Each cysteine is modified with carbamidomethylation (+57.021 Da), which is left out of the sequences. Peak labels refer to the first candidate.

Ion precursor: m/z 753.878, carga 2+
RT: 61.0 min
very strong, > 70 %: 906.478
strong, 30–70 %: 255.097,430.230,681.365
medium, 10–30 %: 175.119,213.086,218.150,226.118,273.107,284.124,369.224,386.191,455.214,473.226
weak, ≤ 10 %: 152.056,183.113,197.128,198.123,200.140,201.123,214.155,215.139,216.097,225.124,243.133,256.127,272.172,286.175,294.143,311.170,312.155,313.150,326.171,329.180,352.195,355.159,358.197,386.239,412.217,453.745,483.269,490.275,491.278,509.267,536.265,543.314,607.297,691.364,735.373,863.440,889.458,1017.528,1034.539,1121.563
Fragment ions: {"175.12": "y1", "183.11": "LS-18 internal", "198.12": "QP-28 internal", "201.12": "LS internal", "215.14": "EL-28 internal", "216.10": "SQ internal", "225.12": "EL-18 internal", "226.12": "QP internal", "243.13": "EL internal", "255.10": "b2-18", "272.17": "y2", "273.11": "b2", "311.17": "LSQ-18 internal", "313.15": "SQP internal", "329.18": "LSQ internal", "352.20": "y3-17", "358.20": "a3", "369.22": "y3", "386.19": "b3", "453.75": "y8(2+)", "455.21": "b4-18", "473.23": "b4", "483.27": "y4", "509.27": "y9-17(2+)", "681.37": "y6", "889.46": "y8-17", "906.48": "y8", "1034.54": "y9", "1121.56": "y10"}
Best hit: (+42.01)-TELSQPQPTNPPR
Confidence: almost certain
Other candidates: -
Monoisotopic mass: 1505.7474 Da | Bonds covered: 9 of 12 | Taxon: Ruegeria pomeroyi | Precursor neutral mass: 1505.741 Da

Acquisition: Species in the dataset: Alteromonas macleodii and Ruegeria pomeroyi DSS-3. Sample details: strain: DSS-3; material: cells; medium: acetate. Protease used: trypsin. Acquisition instrument: Orbitrap Fusion.